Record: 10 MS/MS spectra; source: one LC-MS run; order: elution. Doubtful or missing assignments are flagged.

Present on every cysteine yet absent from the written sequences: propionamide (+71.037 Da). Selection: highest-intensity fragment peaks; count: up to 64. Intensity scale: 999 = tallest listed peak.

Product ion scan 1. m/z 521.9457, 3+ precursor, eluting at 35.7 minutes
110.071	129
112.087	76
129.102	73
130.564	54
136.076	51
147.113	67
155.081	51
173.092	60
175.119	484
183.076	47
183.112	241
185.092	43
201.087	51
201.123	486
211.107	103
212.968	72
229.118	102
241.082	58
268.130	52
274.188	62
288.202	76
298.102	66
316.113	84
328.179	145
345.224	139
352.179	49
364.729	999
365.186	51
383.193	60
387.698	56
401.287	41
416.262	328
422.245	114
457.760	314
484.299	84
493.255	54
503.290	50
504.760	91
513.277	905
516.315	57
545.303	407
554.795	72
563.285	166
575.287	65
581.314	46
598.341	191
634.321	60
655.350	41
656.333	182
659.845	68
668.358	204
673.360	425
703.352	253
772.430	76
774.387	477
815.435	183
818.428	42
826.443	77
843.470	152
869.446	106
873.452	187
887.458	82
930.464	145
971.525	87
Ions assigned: 110.071 [imm(H)] | 112.087 [imm(R-NH3)] | 173.092 [int(EA-CO)] | 175.119 [y1+] | 183.076 [int(EA-H2O)] | 201.087 [int(EA)] | 201.123 [a2+] | 211.107 [b2-H2O+] | 229.118 [b2+] | 268.130 [b3-H2O+] | 274.188 [y2+] | 328.179 [y6-H2O++] | 345.224 [y3+] | 352.179 [b7-H2O++] | 387.698 [b8-H2O++] | 416.262 [y4+] | 545.303 [y5+] | 554.795 [y10++] | 575.287 [b6-H2O+] | 655.350 [y6-H2O+] | 656.333 [y6-NH3+] | 659.845 [y13-NH3++] | 668.358 [y13++] | 673.360 [y6+] | 703.352 [b7-H2O+] | 772.430 [y7+] | 774.387 [b8-H2O+] | 826.443 [y8-NH3+] | 843.470 [y8+] | 873.452 [b9-H2O+] | 971.525 [y9+]
Peptide call: EVGGIHQAVQEAAVR
How sure: near certain, 99%
Elemental formula: C66H110N22O22
Precursor mass error: -0.8 ppm
From protein: Phenylalanine--tRNA ligase, mitochondrial (FARS2, Q08D87)
Probable second peptide in the scan: LDGNQDLIR/2 at m/z 522.28, with 288.202 [y2+] | 401.287 [y3+] | 516.315 [y4+] | 815.435 [y7+] | 930.464 [y8+]

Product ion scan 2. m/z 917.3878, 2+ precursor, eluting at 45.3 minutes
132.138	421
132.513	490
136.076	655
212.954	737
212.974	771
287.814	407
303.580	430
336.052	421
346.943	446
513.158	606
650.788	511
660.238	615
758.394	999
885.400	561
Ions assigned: 136.076 [imm(Y)] | 513.158 [b4+] | 660.238 [b5+] | 758.394 [y8+]
Peptide call: SDYM(+15.99)FQCNPDGSAALK
How sure: toss-up, 60%

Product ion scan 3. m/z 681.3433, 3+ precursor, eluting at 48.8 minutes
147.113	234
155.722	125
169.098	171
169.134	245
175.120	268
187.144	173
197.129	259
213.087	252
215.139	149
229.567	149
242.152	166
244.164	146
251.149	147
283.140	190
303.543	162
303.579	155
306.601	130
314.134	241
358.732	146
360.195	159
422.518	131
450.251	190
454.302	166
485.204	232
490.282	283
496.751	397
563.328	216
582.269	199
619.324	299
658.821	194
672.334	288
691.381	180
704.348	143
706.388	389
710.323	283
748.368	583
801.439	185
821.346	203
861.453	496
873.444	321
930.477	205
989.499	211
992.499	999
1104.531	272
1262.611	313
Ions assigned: 175.120 [y1+] | 251.149 [b2+] | 450.251 [b4+] | 490.282 [y4+] | 496.751 [y8++] | 563.328 [b5+] | 691.381 [b6+] | 992.499 [y8+] | 1104.531 [y9-NH3+]
Peptide call: LHQALQETEPNYQALMR
How sure: very likely, 90%
Elemental formula: C88H140N26O28S
Precursor mass error: +1.4 ppm
From protein: Annexin A9 (ANXA9, Q3ZC08)

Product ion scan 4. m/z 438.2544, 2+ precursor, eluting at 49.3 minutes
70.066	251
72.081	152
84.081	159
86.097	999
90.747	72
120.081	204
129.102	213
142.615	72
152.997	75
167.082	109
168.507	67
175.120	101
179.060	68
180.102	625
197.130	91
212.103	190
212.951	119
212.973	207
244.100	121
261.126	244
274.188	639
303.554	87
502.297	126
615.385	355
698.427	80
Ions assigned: 72.081 [imm(V)] | 86.097 [imm(L/I)] | 175.120 [y1+] | 197.130 [b2-CH4SO+] | 261.126 [b2+] | 274.188 [y2+] | 502.297 [y4+] | 615.385 [y5+] | 698.427 [y6-CH4SO+]
Peptide call: IM(+15.99)LIDVR
How sure: near certain, 98%
Elemental formula: C38H70N10O11S
Precursor mass error: -0.4 ppm

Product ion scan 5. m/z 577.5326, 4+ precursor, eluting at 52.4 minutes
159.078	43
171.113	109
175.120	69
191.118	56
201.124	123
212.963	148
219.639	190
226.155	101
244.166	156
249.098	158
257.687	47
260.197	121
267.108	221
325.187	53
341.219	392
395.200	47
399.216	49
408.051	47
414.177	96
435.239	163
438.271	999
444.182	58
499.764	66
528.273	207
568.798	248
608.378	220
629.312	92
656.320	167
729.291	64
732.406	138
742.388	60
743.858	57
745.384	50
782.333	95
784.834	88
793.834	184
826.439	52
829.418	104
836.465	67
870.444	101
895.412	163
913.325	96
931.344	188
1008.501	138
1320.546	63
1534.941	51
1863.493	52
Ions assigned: 171.113 [y3++] | 201.124 [int(TV)] | 219.639 [y4++] | 226.155 [y2-H2O+] | 244.166 [y2+] | 249.098 [b2-H2O+] | 267.108 [b2+] | 341.219 [y3+] | 414.177 [b3+] | 438.271 [y4+] | 608.378 [y6+] | 656.320 [int(PKDTVD)] | 729.291 [b6+] | 784.834 [b14-H2O++] | 793.834 [b14++] | 913.325 [b8-H2O+] | 931.344 [b8+]
Peptide call: EHFGEESDPKDTVDIGLPPPK
How sure: very likely, 90%
Elemental formula: C102H155N25O36
Precursor mass error: -2.3 ppm
From protein: Large ribosomal subunit protein mL38 (MRPL38, Q3ZBF3)

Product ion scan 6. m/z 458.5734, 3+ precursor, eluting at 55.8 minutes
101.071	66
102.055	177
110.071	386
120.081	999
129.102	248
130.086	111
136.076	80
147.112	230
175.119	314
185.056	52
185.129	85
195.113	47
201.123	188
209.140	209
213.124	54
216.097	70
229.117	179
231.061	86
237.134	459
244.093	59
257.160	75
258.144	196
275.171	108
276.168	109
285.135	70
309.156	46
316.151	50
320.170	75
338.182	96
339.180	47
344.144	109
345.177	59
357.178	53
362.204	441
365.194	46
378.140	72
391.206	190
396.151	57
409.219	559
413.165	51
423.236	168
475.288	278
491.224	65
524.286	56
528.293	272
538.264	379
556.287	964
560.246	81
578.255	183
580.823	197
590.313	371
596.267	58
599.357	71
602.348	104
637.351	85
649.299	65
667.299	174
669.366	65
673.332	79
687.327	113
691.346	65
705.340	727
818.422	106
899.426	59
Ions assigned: 101.071 [imm(Q)] | 110.071 [imm(H)] | 120.081 [imm(F)] | 129.102 [y1-H2O+] | 130.086 [y1-NH3+] | 147.112 [y1+] | 201.123 [int(VT)] | 209.140 [a2+] | 216.097 [int(SQ)] | 229.117 [int(LD)] | 231.061 [int(DD)] | 237.134 [b2+] | 257.160 [y2-H2O+] | 258.144 [y2-NH3+] | 275.171 [y2+] | 316.151 [int(DLS)] | 320.170 [b3-H2O+] | 338.182 [b3+] | 344.144 [int(LDD)] | 345.177 [y3-NH3+] | 362.204 [y3+] | 391.206 [b4-H2O+] | 409.219 [b4+] | 475.288 [y4+] | 528.293 [a5+] | 556.287 [b5+] | 590.313 [y5+] | 669.366 [b6+] | 687.327 [y6-H2O+] | 705.340 [y6+] | 818.422 [y7+] | 899.426 [b8+]
Peptide call: HVTAFLDDLSQK
How sure: near certain, 99%
Elemental formula: C61H96N16O20
Precursor mass error: -0.2 ppm
From protein: Neurolysin, mitochondrial (NLN, A2VDQ5)
Probable second peptide in the scan: EEHLSIEDFTR/3 at m/z 459.22, with 175.119 [y1+] | 276.168 [y2+] | 396.151 [b3+] | 423.236 [y3+] | 538.264 [y4+] | 596.267 [b5+] | 667.299 [y5+]

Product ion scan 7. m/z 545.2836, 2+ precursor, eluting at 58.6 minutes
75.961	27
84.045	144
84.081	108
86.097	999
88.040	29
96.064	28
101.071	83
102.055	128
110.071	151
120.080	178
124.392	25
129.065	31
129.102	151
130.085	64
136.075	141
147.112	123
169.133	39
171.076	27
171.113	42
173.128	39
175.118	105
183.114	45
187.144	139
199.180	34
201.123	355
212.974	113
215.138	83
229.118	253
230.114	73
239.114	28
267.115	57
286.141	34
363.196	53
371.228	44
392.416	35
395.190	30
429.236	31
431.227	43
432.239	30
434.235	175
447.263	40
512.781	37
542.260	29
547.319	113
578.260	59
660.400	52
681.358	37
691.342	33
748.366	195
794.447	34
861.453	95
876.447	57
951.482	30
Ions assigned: 84.045 [imm(E-H2O)] | 84.081 [imm(K-NH3)] | 86.097 [imm(L/I)] | 88.040 [a1+] | 101.071 [imm(Q)] | 102.055 [imm(E)] | 129.102 [y1-H2O+] | 130.085 [y1-NH3+] | 147.112 [y1+] | 171.113 [int(LG)] | 201.123 [a2+] | 229.118 [b2+] | 431.227 [y7++] | 578.260 [y4+] | 691.342 [y5+] | 748.366 [y6+] | 861.453 [y7+]
Peptide call: DLLGLCEQK
How sure: near certain, 99%
Elemental formula: C46H80N12O16S
Precursor mass error: -0.9 ppm
From protein: Exportin-1 (XPO1, E1BE98)
Probable second peptide in the scan: TQMLDQEELLASTR/3 at m/z 545.61, with 175.118 [y1+] | 230.114 [b2+] | 363.196 [y3+] | 434.235 [y4+] | 547.319 [y5+] | 660.400 [y6+]

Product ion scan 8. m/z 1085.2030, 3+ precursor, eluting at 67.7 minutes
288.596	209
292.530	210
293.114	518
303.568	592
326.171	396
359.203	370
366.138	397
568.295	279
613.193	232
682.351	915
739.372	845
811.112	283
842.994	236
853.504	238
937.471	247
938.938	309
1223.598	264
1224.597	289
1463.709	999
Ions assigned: 326.171 [int(PLD)] | 359.203 [y3+] | 568.295 [int(PLDLE)] | 682.351 [y6+] | 739.372 [y7+] | 1223.598 [b14+] | 1224.597 [b14+ iso1] | 1463.709 [y15+]
Peptide call: AAGSPPPPPAPDPAPLDLEPAAEEGAVGPPEPSR
How sure: toss-up, 60%

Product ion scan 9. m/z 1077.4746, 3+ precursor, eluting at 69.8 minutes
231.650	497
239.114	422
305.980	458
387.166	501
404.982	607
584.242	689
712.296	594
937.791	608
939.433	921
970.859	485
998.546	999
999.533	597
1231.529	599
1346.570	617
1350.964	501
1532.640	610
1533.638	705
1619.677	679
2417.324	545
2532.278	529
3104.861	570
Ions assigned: 239.114 [b2-H2O+] | 387.166 [b3-NH3+] | 584.242 [y4+] | 712.296 [y5+] | 939.433 [y7+] | 1231.529 [y9+] | 1346.570 [y10+] | 1532.640 [y11+] | 1533.638 [y11+ iso1] | 1619.677 [y12+]
Peptide call: QQFIEYDKNSDGSVSWDEYNIQMYDR
How sure: very likely, 90%
Elemental formula: C141H200N36O50S
Precursor mass error: +2.6 ppm
From protein: Reticulocalbin-2 (RCN2, Q0VCQ9)

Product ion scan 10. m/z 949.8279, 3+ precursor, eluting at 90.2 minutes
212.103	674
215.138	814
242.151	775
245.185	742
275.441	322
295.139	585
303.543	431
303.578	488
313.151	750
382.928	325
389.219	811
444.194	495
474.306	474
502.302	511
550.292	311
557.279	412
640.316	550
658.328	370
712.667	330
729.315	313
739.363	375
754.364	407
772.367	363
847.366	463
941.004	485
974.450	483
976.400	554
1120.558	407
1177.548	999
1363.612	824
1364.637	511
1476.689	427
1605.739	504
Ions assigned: 242.151 [b3+] | 245.185 [y2+] | 295.139 [int(PNT-H2O)] | 313.151 [int(PNT)] | 389.219 [b4+] | 474.306 [a5+] | 502.302 [b5+] | 1177.548 [b11+] | 1363.612 [b12+] | 1476.689 [b13+] | 1605.739 [b14+]
Peptide call: GLAFIQDPDGYWIEILNPNTMITII
How sure: very likely, 90%
Elemental formula: C133H203N29O38S
Precursor mass error: +1.9 ppm
From protein: Lactoylglutathione lyase (GLO1, A4FUZ1)

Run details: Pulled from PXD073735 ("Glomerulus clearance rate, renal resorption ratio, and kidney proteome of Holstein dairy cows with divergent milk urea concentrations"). The sample material stems from Bos taurus. Sample conditions: strain: German Holstein; material: kidney cortex and medulla; medium: total mixed ration, 15% crude protein. Cleaved with trypsin. Analysis was carried out on Q Exactive HF.